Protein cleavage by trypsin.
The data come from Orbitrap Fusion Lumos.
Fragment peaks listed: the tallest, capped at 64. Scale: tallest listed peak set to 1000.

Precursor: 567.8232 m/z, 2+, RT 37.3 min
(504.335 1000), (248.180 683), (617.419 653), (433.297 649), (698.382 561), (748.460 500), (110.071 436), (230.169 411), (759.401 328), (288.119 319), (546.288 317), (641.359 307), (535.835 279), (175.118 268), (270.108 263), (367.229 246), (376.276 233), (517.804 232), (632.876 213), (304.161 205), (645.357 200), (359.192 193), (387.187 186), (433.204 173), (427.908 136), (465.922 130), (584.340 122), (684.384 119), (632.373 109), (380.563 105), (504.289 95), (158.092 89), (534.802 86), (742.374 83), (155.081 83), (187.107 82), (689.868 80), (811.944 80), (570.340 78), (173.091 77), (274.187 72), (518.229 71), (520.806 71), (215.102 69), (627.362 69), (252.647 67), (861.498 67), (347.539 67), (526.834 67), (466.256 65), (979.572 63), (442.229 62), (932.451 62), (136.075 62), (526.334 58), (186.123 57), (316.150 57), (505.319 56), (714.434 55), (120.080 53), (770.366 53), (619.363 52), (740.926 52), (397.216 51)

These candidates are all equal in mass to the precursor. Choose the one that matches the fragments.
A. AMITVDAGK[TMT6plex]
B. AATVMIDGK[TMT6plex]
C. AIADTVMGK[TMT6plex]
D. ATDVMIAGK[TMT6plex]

Answer: D (ATDVMIAGK[TMT6plex]). b and y ions matched to peaks: 4 for A, 2 for B, 2 for C and 9 for D.

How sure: confident, 99%
Peaks accounted for:
504.34 → y3
617.42 → y4
433.30 → y2
748.46 → y5
230.17 → cleaved tag
288.12 → b3
270.11 → b3-H2O
376.28 → y1
359.19 → a4
387.19 → b4
155.08 → b2-H2O
173.09 → b2
518.23 → b5
316.15 → int TDV